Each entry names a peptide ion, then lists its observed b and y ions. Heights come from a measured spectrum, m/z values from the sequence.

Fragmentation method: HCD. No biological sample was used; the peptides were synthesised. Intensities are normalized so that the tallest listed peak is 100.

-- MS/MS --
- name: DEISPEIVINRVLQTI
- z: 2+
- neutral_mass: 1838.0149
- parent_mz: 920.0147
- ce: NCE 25
mz	Intensity	ion
132.102	10	y1
233.150	41	y2
245.077	80	b2
358.161	49	b3
361.208	44	y3
445.193	76	b4
474.292	14	y4
573.361	4	y5
671.288	16	b6
683.372	7	b12++
697.922	79	y12++
729.462	10	y6
739.914	9	b13++
741.438	15	y13++
784.372	12	b7
803.944	22	b14++
843.505	42	y7
854.467	39	b15++
883.441	26	b8
956.589	65	y8
996.525	5	b9
1055.657	82	y9
1168.741	21	y10
1266.669	7	b11
1297.784	8	y11
1365.737	18	b12
1394.837	100	y12
1478.821	34	b13
1481.869	32	y13
1606.880	9	b14

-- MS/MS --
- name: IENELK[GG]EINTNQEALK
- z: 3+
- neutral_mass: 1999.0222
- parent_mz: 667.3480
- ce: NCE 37
mz	Intensity	ion
147.113	57	y1
243.134	100	b2
260.197	37	y2
331.234	48	y3
351.693	2	y6++
357.177	70	b3
460.277	43	y4
486.219	34	b4
542.288	3	b8++
588.335	31	y5
599.304	21	b5
701.370	9	y11++
702.378	52	y6
803.426	63	y7
841.441	7	b6
917.469	90	y8
927.466	3	b15++
970.484	8	b7
1030.553	45	y9
1159.595	48	y10
1401.733	13	y11
1514.817	2	y12

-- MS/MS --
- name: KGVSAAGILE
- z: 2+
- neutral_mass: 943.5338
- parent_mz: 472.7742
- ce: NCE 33
mz	Intensity	ion
148.060	81	y1
186.124	1	b2
261.145	49	y2
285.192	7	b3
372.224	5	b4
443.261	6	b5
514.298	10	b6
571.320	61	b7
684.404	100	b8
797.488	16	b9

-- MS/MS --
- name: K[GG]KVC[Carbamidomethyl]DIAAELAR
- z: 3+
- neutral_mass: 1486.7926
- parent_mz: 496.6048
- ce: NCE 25
mz	Intensity	ion
175.119	4	y1
246.156	6	y2
280.164	6	y5++
315.682	7	y6++
359.240	17	y3
371.240	2	b2
372.224	2	y7++
373.187	21	b5++
429.729	24	b6++
465.247	22	b7++
470.309	1	b3
488.283	36	y4
500.766	8	b8++
559.320	81	y5
565.287	4	b9++
621.829	1	b10++
623.335	2	y11++
630.357	100	y6
743.441	6	y7
745.366	35	b5
858.450	17	b6
929.487	7	b7
1000.524	2	b8

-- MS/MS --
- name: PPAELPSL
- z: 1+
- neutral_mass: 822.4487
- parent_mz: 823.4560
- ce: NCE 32
mz	Intensity	ion
195.113	4	b2
219.134	2	y2
266.150	14	b3
316.187	23	y3
395.193	91	b4
429.271	7	y4
508.277	100	b5
605.329	4	b6
692.361	6	b7
726.403	9	y7

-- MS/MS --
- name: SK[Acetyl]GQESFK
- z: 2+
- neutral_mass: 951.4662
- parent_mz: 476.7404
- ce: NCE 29
mz	Intensity	ion
147.113	9	y1
258.145	26	b2
294.181	6	y2
315.166	3	b3
381.213	9	y3
433.224	14	y7++
510.256	7	y4
638.314	4	y5
695.336	100	y6
865.441	3	y7

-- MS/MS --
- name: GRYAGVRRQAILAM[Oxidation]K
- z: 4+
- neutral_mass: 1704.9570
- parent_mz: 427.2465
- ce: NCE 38
mz	Intensity	ion
147.113	30	y1
214.130	16	b2
239.638	1	y4++
294.148	8	y2
306.179	9	b8+++
348.865	16	b9+++
365.185	8	y3
372.544	51	b10+++
377.193	11	b3
380.714	5	b7++
401.245	96	y10+++
410.239	78	b11+++
443.931	1	y12+++
447.934	100	b12+++
458.765	22	b8++
471.613	75	b13+++
478.269	8	y4
520.624	2	b14+++
522.794	3	b9++
558.313	10	b10++
601.364	11	y10++
604.320	4	b6
614.855	24	b11++
662.391	3	y6
671.397	19	b12++
706.915	9	b13++
760.421	1	b7

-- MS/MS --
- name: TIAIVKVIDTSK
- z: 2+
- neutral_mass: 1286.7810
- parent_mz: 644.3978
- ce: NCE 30
mz	Intensity	ion
147.113	21	y1
215.139	52	b2
234.145	12	y2
286.176	71	b3
335.193	37	y3
395.737	4	y7++
399.260	26	b4
445.271	8	y8++
450.219	13	y4
498.329	9	b5
501.813	18	y9++
537.332	100	y10++
563.304	13	y5
593.874	12	y11++
662.372	31	y6
725.492	12	b7
790.467	51	y7
889.535	60	y8
953.603	19	b9
1002.619	29	y9
1073.656	77	y10

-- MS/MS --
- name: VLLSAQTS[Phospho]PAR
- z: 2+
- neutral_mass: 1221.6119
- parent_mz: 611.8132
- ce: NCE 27
mz	Intensity	ion
175.119	7	y1
213.160	99	b2
326.244	20	b3
343.209	23	y3
370.160	3	y6++
405.679	2	y7++
413.276	6	b4
449.195	7	y8++
484.313	4	b5
505.737	37	y9++
510.207	11	y4
739.313	11	y6
810.351	36	y7
897.383	100	y8
1010.467	82	y9
1123.551	4	y10

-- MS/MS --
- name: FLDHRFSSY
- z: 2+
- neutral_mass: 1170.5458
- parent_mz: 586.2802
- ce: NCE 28
mz	Intensity	ion
182.081	16	y1
261.160	21	b2
269.113	14	y2
335.177	2	b5++
356.145	2	y3
376.187	11	b3
398.690	23	y6++
408.711	4	b6++
452.227	20	b7++
456.204	46	y7++
495.743	25	b8++
503.214	2	y4
512.746	45	y8++
513.246	23	b4
659.315	20	y5
669.347	10	b5
796.374	63	y6
816.415	5	b6
903.447	7	b7
911.401	100	y7
990.479	4	b8
1024.485	12	y8

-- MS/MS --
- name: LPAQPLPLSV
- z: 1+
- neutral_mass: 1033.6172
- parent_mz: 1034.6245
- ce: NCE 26
mz	Intensity	ion
211.144	6	b2
282.181	1	b3
410.240	28	b4
415.255	39	y4
507.293	18	b5
528.339	1	y5
620.377	100	b6
625.392	67	y6
717.429	4	b7
753.451	6	y7
824.488	2	y8
830.513	14	b8
917.545	8	b9
921.540	7	y9

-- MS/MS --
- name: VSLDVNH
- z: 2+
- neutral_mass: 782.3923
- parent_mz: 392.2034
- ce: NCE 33
mz	Intensity	ion
156.077	100	y1
187.108	19	b2
270.120	35	y2
369.188	12	y3
415.219	4	b4
484.215	21	y4
597.299	11	y5
684.331	17	y6

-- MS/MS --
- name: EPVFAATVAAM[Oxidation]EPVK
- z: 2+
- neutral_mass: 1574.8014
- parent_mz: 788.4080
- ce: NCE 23
mz	Intensity	ion
147.113	14	y1
227.103	48	b2
326.171	10	b3
343.234	14	y3
472.277	10	y4
473.239	14	b4
544.277	19	b5
615.314	19	b6
619.312	24	y5
625.826	10	y12++
690.349	43	y6
716.361	38	b7
723.887	5	y14++
761.386	100	y7
815.430	24	b8
860.455	48	y8
961.502	71	y9
1032.539	76	y10
1103.577	48	y11
1250.645	24	y12
1349.713	5	y13

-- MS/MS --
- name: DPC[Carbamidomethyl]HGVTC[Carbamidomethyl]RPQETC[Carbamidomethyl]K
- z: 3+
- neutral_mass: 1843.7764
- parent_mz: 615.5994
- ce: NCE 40
mz	Intensity	ion
147.113	68	y1
213.087	40	b2
307.143	87	y2
373.118	48	b3
381.676	7	y6++
408.191	42	y3
510.177	6	b4
537.234	21	y4
539.742	5	y8++
542.227	5	b9++
567.198	6	b5
590.266	31	y9++
590.753	15	b10++
639.800	16	y10++
654.782	16	b11++
666.266	5	b6
668.311	100	y11++
719.304	6	b12++
736.840	80	y12++
762.345	50	y6
816.856	20	y13++
918.446	6	y7
1078.477	17	y8
1179.525	44	y9
1278.593	23	y10
1335.614	56	y11